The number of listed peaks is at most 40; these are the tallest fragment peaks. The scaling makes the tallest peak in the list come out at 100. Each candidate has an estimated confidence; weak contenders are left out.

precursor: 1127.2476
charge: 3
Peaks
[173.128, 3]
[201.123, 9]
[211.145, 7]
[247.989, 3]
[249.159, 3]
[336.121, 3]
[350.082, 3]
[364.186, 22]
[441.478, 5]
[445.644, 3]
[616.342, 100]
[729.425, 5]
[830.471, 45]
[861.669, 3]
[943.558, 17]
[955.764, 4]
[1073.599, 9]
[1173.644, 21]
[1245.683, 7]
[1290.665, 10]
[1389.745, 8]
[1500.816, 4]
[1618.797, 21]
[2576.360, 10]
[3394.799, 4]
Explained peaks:
- y6, 616.34
- y7 +L, 729.43
- y8 +T, 830.47
- y9 +I, 943.56
- y11 +TE, 1173.64
- y16, 1618.80
- b2 +SI, 201.12
- b3 +Y, 364.19
- a2, 173.13
- internal-LP, 211.15
Peptide call: SIYLGASDGKPSLPIYVDN(deam)GSATEITLPTGSVR
Confidence: possible, 40%

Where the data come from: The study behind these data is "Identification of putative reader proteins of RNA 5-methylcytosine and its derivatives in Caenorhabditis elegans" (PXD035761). This sample is of Caenorhabditis elegans origin. Digestion was done with trypsin. Instrument used: Q Exactive. Fragments with a clear isotope pattern were recalculated as singly charged ions.